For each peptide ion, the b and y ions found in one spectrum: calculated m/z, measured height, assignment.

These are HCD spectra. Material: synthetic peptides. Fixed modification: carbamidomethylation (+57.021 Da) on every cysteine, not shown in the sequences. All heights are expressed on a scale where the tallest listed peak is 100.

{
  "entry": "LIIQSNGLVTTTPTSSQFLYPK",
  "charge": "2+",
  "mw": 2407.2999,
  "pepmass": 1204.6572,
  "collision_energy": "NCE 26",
  "mzs": [147.113,227.175,244.166,340.259,407.229,468.318,520.313,555.350,667.381,669.393,726.414,795.440,839.499,882.472,927.486,938.567,969.504,1035.031,1039.615,1070.552,1091.573,1140.662,1167.604,1241.710,1268.652,1369.700,1470.747,1569.816,1682.900,1739.921,1853.964,1940.996],
  "intensities": [4,26,51,9,32,11,8,8,9,6,16,5,15,6,1,20,5,6,7,2,3,3,83,3,39,32,100,47,7,14,9,11],
  "ion": ["y1","b2","y2","b3","y3","b4","y4","b5","y5","b6","b7","y6","b8","y7","y17(2+)","b9","y8","y19(2+)","b10","y9","y20(2+)","b11","y10","b12","y11","y12","y13","y14","y15","y16","y17","y18"]
}

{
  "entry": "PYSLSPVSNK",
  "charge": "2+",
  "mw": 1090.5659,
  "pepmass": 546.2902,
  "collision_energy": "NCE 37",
  "mzs": [147.113,261.123,261.156,348.155,447.256,544.309,548.271,631.341,645.324,744.425,831.457,994.520],
  "intensities": [49,55,25,26,8,100,9,61,4,19,79,43],
  "ion": ["y1","b2","y2","b3","y4","y5","b5","y6","b6","y7","y8","y9"]
}

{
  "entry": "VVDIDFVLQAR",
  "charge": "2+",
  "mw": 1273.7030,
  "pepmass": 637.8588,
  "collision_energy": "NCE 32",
  "mzs": [175.119,199.144,246.156,314.171,374.215,424.735,427.255,487.299,542.282,586.367,689.350,733.436,788.419,848.462,961.547,1076.573,1175.642],
  "intensities": [9,35,7,52,11,2,2,26,3,22,3,47,1,78,28,100,7],
  "ion": ["y1","b2","y2","b3","y3","y7(2+)","b4","y4","b5","y5","b6","y6","b7","y7","y8","y9","y10"]
}

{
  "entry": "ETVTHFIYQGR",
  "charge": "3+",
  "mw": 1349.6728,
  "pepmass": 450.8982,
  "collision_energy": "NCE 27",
  "mzs": [175.119,232.140,262.135,318.677,360.199,392.211,460.741,511.264,523.262,560.799,568.273,611.322,636.346,715.341,783.415,920.474],
  "intensities": [7,20,9,2,56,6,38,51,100,29,2,10,23,2,46,4],
  "ion": ["y1","y2","y4(2+)","y5(2+)","y3","y6(2+)","y7(2+)","y8(2+)","y4","y9(2+)","b5","y10(2+)","y5","b6","y6","y7"]
}

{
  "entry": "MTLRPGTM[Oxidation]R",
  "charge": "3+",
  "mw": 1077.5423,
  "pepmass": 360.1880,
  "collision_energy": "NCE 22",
  "mzs": [175.119,212.105,233.095,251.644,289.142,322.154,346.180,367.192,423.202,423.734,474.258,502.281,577.276],
  "intensities": [1,1,3,1,1,1,1,3,1,44,100,1,2],
  "ion": ["y1","y3(2+)","b2","b4(2+)","y5(2+)","y2","b3","y6(2+)","y3","y7(2+)","y8(2+)","b4","y5"]
}

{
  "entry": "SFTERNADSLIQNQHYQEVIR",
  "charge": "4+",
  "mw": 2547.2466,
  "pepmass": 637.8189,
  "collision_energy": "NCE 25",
  "mzs": [175.119,235.108,288.203,336.155,368.175,387.271,403.693,438.890,461.207,472.751,476.585,504.723,514.279,516.314,536.780,561.265,593.802,605.311,617.807,621.299,644.373,657.831,681.836,695.359,714.373,721.335,735.342,738.373,754.358,770.915,772.056,806.379,807.436,814.431,821.079,871.945,907.463,921.406,944.495,964.485,1008.438,1072.553,1121.522,1186.596,1234.606,1314.655],
  "intensities": [2,18,1,2,1,2,2,3,4,3,8,5,2,2,1,4,14,1,1,1,3,36,1,3,49,1,2,9,1,8,100,2,4,14,3,5,1,4,3,1,7,1,8,1,1,1],
  "ion": ["y1","b2","y2","b3","b6(2+)","y3","b7(2+)","y10(3+)","b8(2+)","y7(2+)","y11(3+)","b9(2+)","y12(3+)","y4","y8(2+)","b10(2+)","y9(2+)","y15(3+)","b11(2+)","b5","y5","y10(2+)","b12(2+)","y17(3+)","y11(2+)","b18(3+)","b6","y18(3+)","b19(3+)","y12(2+)","y19(3+)","b7","y6","y13(2+)","y20(3+)","y14(2+)","y15(2+)","b8","y7","y16(2+)","b9","y8","b10","y9","b11","y10"]
}

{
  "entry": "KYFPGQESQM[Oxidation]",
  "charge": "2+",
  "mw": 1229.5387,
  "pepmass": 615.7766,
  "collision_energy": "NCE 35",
  "mzs": [166.053,292.166,294.112,361.187,381.144,439.234,510.186,536.287,593.308,638.245,695.266,721.367,792.319,850.409,937.441,1065.500],
  "intensities": [100,15,13,2,13,67,3,4,6,2,2,13,49,13,10,8],
  "ion": ["y1","b2","y2","b6(2+)","y3","b3","y4","b4","b5","y5","y6","b6","y7","b7","b8","b9"]
}

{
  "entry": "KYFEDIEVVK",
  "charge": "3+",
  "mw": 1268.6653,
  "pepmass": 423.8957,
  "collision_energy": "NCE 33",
  "mzs": [147.113,173.128,246.181,292.166,345.250,439.234,474.292,568.277,587.376,683.304,702.403,796.388,925.430],
  "intensities": [100,12,57,10,27,21,60,9,8,55,8,7,4],
  "ion": ["y1","y3(2+)","y2","b2","y3","b3","y4","b4","y5","b5","y6","b6","b7"]
}

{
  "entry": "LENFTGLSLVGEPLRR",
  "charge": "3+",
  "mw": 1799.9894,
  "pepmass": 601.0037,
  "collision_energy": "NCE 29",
  "mzs": [175.119,243.134,271.182,335.703,357.177,364.214,413.748,470.290,504.245,513.806,541.357,570.348,598.859,605.293,649.383,662.314,722.917,727.421,775.398,779.939,844.460,1026.605,1196.711],
  "intensities": [3,25,1,1,8,1,1,1,2,5,3,3,27,1,44,1,24,1,1,100,21,1,1],
  "ion": ["y1","b2","y4(2+)","y5(2+)","b3","y6(2+)","y7(2+)","y8(2+)","b4","y9(2+)","y4","y10(2+)","y11(2+)","b5","y12(2+)","b6","y13(2+)","y6","b7","y14(2+)","y15(2+)","y9","y11"]
}

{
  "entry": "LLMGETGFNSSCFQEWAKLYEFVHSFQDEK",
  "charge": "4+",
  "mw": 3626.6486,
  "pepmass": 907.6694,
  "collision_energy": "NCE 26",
  "mzs": [147.113,227.175,276.155,358.216,391.182,415.237,445.704,544.280,568.772,645.328,666.309,714.825,753.341,771.367,777.708,835.415,860.062,870.933,889.072,890.400,927.087,963.973,976.110,989.469,995.117,1028.494,1028.799,1090.821,1092.523,1134.501,1166.058,1265.580,1289.589,1333.105,1390.126],
  "intensities": [7,100,24,9,4,3,9,9,4,9,3,3,11,6,4,8,3,4,12,13,16,6,10,7,31,7,34,22,5,32,6,5,5,5,6],
  "ion": ["y1","b2","y2","b3","y3","b4","y7(2+)","b5","y9(2+)","b6","y5","y11(2+)","y6","y12(2+)","y18(3+)","y13(2+)","y20(3+)","y14(2+)","y21(3+)","y7","y22(3+)","y15(2+)","y23(3+)","y8","y24(3+)","y16(2+)","y25(3+)","y27(3+)","y17(2+)","y28(3+)","y18(2+)","y10","y20(2+)","y21(2+)","y22(2+)"]
}

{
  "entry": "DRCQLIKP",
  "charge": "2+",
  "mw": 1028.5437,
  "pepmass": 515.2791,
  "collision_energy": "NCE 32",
  "mzs": [116.071,244.166,272.135,280.616,337.158,357.250,393.700,432.166,457.766,560.225,673.309,786.393,914.488],
  "intensities": [100,23,1,4,7,1,1,1,3,13,29,64,20],
  "ion": ["y1","y2","b2","b4(2+)","b5(2+)","y3","b6(2+)","b3","y7(2+)","b4","b5","b6","b7"]
}

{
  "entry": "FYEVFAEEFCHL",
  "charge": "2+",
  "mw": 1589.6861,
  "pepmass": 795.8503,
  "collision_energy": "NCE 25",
  "mzs": [311.139,440.182,539.250,576.260,576.263,705.302,905.382,1052.451,1151.519,1280.562],
  "intensities": [35,55,22,17,17,24,61,100,31,43],
  "ion": ["b2","b3","b4","y4","y9(2+)","y5","y7","y8","y9","y10"]
}

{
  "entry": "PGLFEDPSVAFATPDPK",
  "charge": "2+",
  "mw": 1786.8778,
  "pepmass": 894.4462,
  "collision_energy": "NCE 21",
  "mzs": [155.081,244.166,268.166,415.234,456.245,544.277,557.293,628.330,659.304,775.398,817.409,846.436,942.457,1129.589,1231.599,1244.616,1332.647,1373.658,1520.727,1544.727],
  "intensities": [5,100,16,11,15,20,10,6,66,5,4,10,4,48,4,16,8,11,5,31],
  "ion": ["b2","y2","b3","b4","y4","b5","y5","y6","b6","y7","y15(2+)","y8","b9","y11","b12","y12","b13","y13","y14","b15"]
}

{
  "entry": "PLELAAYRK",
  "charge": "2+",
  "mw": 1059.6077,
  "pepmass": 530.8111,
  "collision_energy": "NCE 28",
  "mzs": [147.113,211.144,340.187,453.271,595.345,608.352,850.478,914.509],
  "intensities": [100,100,35,36,36,65,97,73],
  "ion": ["y1","b2","b3","b4","b6","y5","y7","b8"]
}